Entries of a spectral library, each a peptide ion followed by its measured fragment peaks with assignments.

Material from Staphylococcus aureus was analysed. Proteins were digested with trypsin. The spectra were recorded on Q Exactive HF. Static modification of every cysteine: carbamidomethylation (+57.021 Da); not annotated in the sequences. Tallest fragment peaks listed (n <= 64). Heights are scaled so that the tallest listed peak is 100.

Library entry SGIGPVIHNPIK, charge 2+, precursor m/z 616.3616
86.097: 61 (imm. L/I)
110.072: 19 (imm. H)
127.087: 7
129.102: 8 (y1-H2O)
130.086: 7 (y1-NH3)
142.086: 4
147.113: 11 (y1)
155.082: 6
157.134: 5
169.097: 3
169.134: 4
183.149: 10
185.092: 18
185.129: 4
187.108: 100
197.129: 3
211.144: 4
213.087: 29
215.103: 68
226.155: 3
234.145: 5
244.166: 5
251.150: 5
252.109: 23
254.150: 4
258.145: 3 (b3)
269.107: 8
279.145: 4
310.140: 5
326.171: 3
331.162: 3
339.142: 3
348.192: 15
357.152: 3
357.177: 3
357.250: 6 (y3)
365.194: 4
383.194: 5
393.188: 5
395.229: 3
405.709: 3
423.224: 5
450.210: 3
454.235: 10
462.246: 8
467.236: 5
468.220: 8
471.293: 4 (y4)
485.247: 37
532.289: 5
549.278: 5
560.283: 8
561.315: 3
567.289: 3
598.331: 6
608.360: 4
618.336: 4
674.326: 4
677.373: 6
678.357: 6
695.384: 65
721.436: 4 (y6)
810.411: 8
907.463: 20
Conf.: 99%

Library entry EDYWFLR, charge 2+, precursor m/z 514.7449
72.081: 30
78.262: 3
84.045: 2 (imm. E-H2O)
86.097: 82 (imm. L/I)
101.071: 3
105.066: 3
112.087: 3 (imm. R-NH3)
114.066: 2
115.087: 2
116.071: 2
120.081: 10 (imm. F)
136.076: 16 (imm. Y)
158.092: 6 (y1-NH3)
159.092: 10 (imm. W)
159.113: 3
169.134: 37
171.113: 2
173.129: 3
175.119: 21 (y1)
181.061: 4
185.165: 3
187.108: 6
197.129: 23
198.087: 4
199.071: 5
199.181: 100
201.123: 5
216.098: 11
226.119: 3
227.175: 88
229.129: 6
233.165: 2
244.092: 2
245.077: 3 (b2)
246.156: 95
268.092: 2
282.181: 3
285.119: 13
288.203: 4 (y2)
297.156: 3
300.191: 2
303.130: 4
303.553: 5
311.170: 2
344.157: 3
344.197: 4
352.690: 14
356.193: 2
357.177: 3
361.183: 5
384.188: 4
435.271: 11 (y3)
459.223: 9
491.223: 5
508.252: 24
530.261: 2
607.320: 16
616.365: 3
621.350: 6 (y4)
686.362: 2
687.347: 5
704.372: 71
729.448: 2
803.442: 10
Conf.: 98%

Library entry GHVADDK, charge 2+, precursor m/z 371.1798
73.048: 91
74.047: 3
83.061: 3
84.081: 46 (imm. K-NH3)
86.097: 14
87.056: 2
88.040: 6 (imm. D)
91.058: 45
101.060: 4
110.072: 76 (imm. H)
111.045: 6
122.072: 4
129.055: 9
129.103: 30 (y1-H2O)
130.087: 18 (y1-NH3)
138.066: 3
147.113: 17 (y1)
149.045: 3
150.066: 3
156.077: 26
157.074: 2
167.056: 3
167.093: 10 (a2)
175.119: 3
178.061: 9
178.134: 5
195.088: 26 (b2)
209.092: 4
215.009: 4
215.140: 2
223.156: 26
225.124: 2
226.119: 5
239.115: 2
240.118: 3
244.130: 3 (y2-H2O)
245.114: 3 (y2-NH3)
251.151: 12
257.124: 6
258.128: 8
258.145: 6
262.140: 16 (y2)
266.999: 11
268.979: 7
281.052: 2
285.010: 100
286.140: 3 (int(VAD))
294.156: 5 (b3)
299.062: 7
339.039: 2
348.167: 4
353.219: 9
354.157: 7
354.215: 3
355.070: 31
355.199: 2
366.177: 3
376.183: 5
377.166: 3 (y3)
448.205: 3 (y4)
480.222: 3 (b5)
491.211: 5
547.273: 2 (y5)
604.294: 2
Conf.: 98%

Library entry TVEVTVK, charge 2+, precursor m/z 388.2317
55.055: 1
56.050: 4
58.066: 1
70.066: 4
72.081: 22 (imm. V)
74.061: 20 (a1)
84.045: 7 (imm. E-H2O)
84.081: 6 (imm. K-NH3)
86.097: 2
101.071: 15
102.055: 2 (imm. E)
110.097: 1
112.113: 1
128.107: 9
129.103: 15 (y1-H2O)
130.086: 8 (y1-NH3)
147.113: 19 (y1)
155.118: 5
159.092: 1
169.134: 1
173.129: 100 (a2)
183.113: 6 (b2-H2O)
201.124: 20 (b2)
211.108: 3 (int(VE-H2O))
214.962: 1
228.171: 2 (y2-H2O)
229.118: 11 (int(VE))
246.181: 10 (y2)
282.182: 1
294.145: 6
312.155: 14 (b3-H2O)
330.166: 9 (b3)
347.229: 10 (y3)
365.219: 2
383.230: 1
411.224: 3 (b4-H2O)
429.235: 1 (b4)
446.297: 4 (y4)
557.330: 3 (y5-H2O)
575.340: 7 (y5)
Conf.: 85%
Lower-ranked matches: SLEVTVK 15%